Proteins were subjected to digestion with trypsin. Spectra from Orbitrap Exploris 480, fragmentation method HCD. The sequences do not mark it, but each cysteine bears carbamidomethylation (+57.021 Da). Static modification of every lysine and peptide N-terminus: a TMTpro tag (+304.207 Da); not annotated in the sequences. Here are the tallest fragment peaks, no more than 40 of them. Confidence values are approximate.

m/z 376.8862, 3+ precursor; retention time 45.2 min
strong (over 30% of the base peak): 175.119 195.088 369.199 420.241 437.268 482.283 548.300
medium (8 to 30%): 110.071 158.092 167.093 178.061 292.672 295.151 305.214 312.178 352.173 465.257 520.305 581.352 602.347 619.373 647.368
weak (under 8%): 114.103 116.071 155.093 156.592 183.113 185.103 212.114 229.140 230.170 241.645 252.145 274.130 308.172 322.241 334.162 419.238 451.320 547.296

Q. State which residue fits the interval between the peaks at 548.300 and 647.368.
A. They sit 99.068 apart, and that matches valine (V) (residue mass 99.068).

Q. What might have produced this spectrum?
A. DQVIGHR
Confidence: 0.99

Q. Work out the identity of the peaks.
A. immonium H at 110.071, y2 2+ at 156.592, y1-NH3 at 158.092, internal GH-CO at 167.093, y1 at 175.119, y3 2+ at 185.103, internal GH at 195.088, y4 2+ at 241.645, y2-NH3 at 295.151, tag ion at 305.214, internal IGH at 308.172, y2 at 312.178, y3-NH3 at 352.173, y3 at 369.199, b1 at 420.241, y4-NH3 at 465.257, y4 at 482.283, a2 at 520.305, b2 at 548.300, y5 at 581.352, a3 at 619.373, b3 at 647.368

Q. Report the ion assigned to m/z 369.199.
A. Assignment for m/z 369.199: y3, i.e. the last 3 residues (GHR), charge 1+.

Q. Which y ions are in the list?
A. y1, y2, y3, y4 and y5.

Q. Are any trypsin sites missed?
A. Missed sites: 0.

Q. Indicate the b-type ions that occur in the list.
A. b1, b2 and b3.